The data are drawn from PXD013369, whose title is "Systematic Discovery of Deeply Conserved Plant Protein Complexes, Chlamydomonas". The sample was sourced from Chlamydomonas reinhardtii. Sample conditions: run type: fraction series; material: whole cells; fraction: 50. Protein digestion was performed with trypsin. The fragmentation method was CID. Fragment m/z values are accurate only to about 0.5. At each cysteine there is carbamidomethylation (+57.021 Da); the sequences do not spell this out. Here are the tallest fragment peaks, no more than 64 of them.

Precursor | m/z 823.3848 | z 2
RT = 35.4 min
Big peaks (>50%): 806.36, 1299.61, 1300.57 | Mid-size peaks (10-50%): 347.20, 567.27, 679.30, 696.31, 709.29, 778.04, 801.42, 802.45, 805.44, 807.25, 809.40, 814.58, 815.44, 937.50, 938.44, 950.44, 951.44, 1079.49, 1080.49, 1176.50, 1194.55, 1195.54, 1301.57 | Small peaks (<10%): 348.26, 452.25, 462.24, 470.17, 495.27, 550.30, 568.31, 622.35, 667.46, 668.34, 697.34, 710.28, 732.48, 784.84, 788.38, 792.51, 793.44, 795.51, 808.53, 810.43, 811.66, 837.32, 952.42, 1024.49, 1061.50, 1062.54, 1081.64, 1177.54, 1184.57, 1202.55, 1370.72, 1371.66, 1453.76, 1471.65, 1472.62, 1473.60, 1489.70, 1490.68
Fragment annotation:
347.20 → y3 +ATR
462.24 → y4 +D
622.35 → y5 +C
709.29 → y6 +S
837.32 → y7 +Q
950.44 → y8 +L
1079.49 → y9 +E
1194.55 → y10 +D
732.48 → y12^2 +IR
452.25 → b4
567.27 → b5 +D
696.31 → b6 +E
809.40 → b7 +L
937.50 → b8 +Q
1024.49 → b9 +S
1184.57 → b10 +C
1299.61 → b11 +D
1370.72 → b12 +A
1471.65 → b13 +T
1061.50 → y9-H2O
1176.50 → y10-H2O
550.30 → b5-NH3
679.30 → b6-NH3
1453.76 → b13-H2O
814.58 → prec-H2O^2
568.31 → b5 isotope
697.34 → b6 isotope
710.28 → y6 isotope
810.43 → b7 isotope
938.44 → b8 isotope
951.44 → y8 isotope
1080.49 → y9 isotope
1177.54 → y10-H2O isotope
1195.54 → y10 isotope
1300.57 → b11 isotope
1371.66 → b12 isotope
1472.62 → b13 isotope
Sequence: [Gln->pyro-Glu]-QAIRDELQSCDATR - 0.99
PTMs: cyclisation to pyroglutamate on the N-terminus
Theoretical neutral mass: 1644.7526 Da
Mass error: +1.5 ppm
Backbone bonds with an ion: 11 of 13
Protein's organism: Chlamydomonas reinhardtii